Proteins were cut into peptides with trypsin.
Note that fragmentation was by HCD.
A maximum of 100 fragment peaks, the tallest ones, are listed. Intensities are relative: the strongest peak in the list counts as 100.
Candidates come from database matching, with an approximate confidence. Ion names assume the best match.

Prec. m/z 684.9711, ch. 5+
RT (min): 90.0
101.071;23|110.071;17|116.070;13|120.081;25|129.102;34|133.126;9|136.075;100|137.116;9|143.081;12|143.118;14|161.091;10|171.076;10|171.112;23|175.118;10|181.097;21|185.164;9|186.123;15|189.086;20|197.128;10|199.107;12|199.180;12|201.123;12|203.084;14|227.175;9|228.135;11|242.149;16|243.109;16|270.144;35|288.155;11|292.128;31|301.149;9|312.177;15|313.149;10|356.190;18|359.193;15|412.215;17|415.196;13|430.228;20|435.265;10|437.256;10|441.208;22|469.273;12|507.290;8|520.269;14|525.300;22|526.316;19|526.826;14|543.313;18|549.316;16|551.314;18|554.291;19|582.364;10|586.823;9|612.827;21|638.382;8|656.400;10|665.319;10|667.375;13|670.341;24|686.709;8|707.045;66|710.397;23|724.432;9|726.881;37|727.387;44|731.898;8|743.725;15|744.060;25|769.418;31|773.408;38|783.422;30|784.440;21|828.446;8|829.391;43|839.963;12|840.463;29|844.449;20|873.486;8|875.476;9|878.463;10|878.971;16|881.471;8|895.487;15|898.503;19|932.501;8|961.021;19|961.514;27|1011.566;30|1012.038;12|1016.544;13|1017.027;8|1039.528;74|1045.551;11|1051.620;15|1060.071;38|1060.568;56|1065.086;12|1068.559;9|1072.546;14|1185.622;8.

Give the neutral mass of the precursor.
Computed: 3419.819 Da. Method: (m/z − 1.00728) × 5.

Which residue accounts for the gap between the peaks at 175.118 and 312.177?
Gap: 137.059 | Match: histidine (H) | Residue mass: 137.059

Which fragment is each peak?
101.071 -> imm Q, 110.071 -> imm H, 136.075 -> imm Y, 143.081 -> internal-AA, 143.118 -> internal-VA-CO, 161.091 -> a2, 171.076 -> b2-H2O, 171.112 -> internal-VA, 175.118 -> y1, 181.097 -> internal-PT-H2O, 186.123 -> internal-GK, 189.086 -> b2, 199.107 -> internal-PT, 199.180 -> internal-LL-CO, 201.123 -> internal-TV, 227.175 -> internal-LL, 228.135 -> internal-NL, 242.149 -> internal-LQ, 243.109 -> internal-QN, 270.144 -> b3-H2O, 288.155 -> b3, 292.128 -> internal-YQ, 301.149 -> internal-DGK, 312.177 -> y2, 313.149 -> internal-PTGG, 356.190 -> internal-LQN, 359.193 -> b4, 412.215 -> b5-H2O, 415.196 -> y6²⁺, 430.228 -> b5, 441.208 -> internal-PTGGQ, 469.273 -> internal-LLQN, 520.269 -> y8²⁺, 525.300 -> b6-H2O, 543.313 -> b6, 554.291 -> internal-PTGGQL, 612.827 -> y10²⁺, 638.382 -> b7-H2O, 656.400 -> b7, 670.341 -> y11²⁺, 707.045 -> y19³⁺, 726.881 -> y12²⁺, 727.387 -> y12²⁺ iso1, 783.422 -> y13²⁺, 829.391 -> y6, 839.963 -> y14²⁺, 881.471 -> b9-NH3, 895.487 -> y15-NH3²⁺, 898.503 -> b9, 932.501 -> y16²⁺, 961.021 -> y17²⁺, 961.514 -> y17²⁺ iso1, 1011.566 -> b10, 1039.528 -> y8, 1060.071 -> y19²⁺, 1060.568 -> y19²⁺ iso1

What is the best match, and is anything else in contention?
1. STVAALLQNLYQPTGGQLLLDGKPLPQYEHR - 0.99

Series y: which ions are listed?
y1, y2, y6, y8, y10, y11, y12, y13, y14, y16, y17 and y19.

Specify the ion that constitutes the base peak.
For m/z 136.075, the assignment is imm Y: the immonium ion of tyrosine.